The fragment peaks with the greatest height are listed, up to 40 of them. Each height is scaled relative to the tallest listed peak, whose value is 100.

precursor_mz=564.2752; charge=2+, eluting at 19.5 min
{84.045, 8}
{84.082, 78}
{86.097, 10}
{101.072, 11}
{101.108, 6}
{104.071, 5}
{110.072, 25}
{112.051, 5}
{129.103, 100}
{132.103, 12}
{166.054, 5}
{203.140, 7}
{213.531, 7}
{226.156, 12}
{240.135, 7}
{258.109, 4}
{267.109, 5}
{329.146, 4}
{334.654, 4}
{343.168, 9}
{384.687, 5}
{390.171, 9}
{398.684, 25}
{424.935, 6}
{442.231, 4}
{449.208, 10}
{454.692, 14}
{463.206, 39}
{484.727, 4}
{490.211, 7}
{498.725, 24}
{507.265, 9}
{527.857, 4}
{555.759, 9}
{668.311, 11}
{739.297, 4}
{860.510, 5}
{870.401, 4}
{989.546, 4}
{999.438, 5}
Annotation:
- 84.045: imm. E-H2O
- 84.082: imm. K-NH3
- 86.097: imm. L/I
- 101.072: imm. Q
- 101.108: a1+
- 110.072: imm. H
- 132.103: y1+
- 203.140: y2+
- 240.135: b2-H2O+
- 258.109: int. QE
- 329.146: int. QEA
- 334.654: b6++
- 390.171: b7-NH3++
- 398.684: b7++
- 442.231: y4-H2O+
- 454.692: b8-NH3++
- 463.206: b8++
- 490.211: b9-NH3++
- 498.725: b9++
- 555.759: precursor-NH3++
- 870.401: y8+
- 999.438: y9+
Ranking:
* KEDASHQEAL: very high, 99%
Mods: none
Monoisotopic mass: 1126.5255 Da
Precursor error: +9.2 ppm
Protein: Rho guanine nucleotide exchange factor 40 (ARHGEF40, Q8TER5)
Location: 405-414
Species: Homo sapiens
Observed mass: 1126.536 Da

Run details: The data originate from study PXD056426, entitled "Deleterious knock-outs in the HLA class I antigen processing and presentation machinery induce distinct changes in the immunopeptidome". Sampled organism(s): Homo sapiens. Experimental condition: strain: HAP1; material: cultured cells; extract: HLA class I immunopeptides (W6/32 immunoprecipitation). Take into account that no protease digestion was applied to these peptides. Precursors were fragmented using HCD; instrument: Q Exactive HF.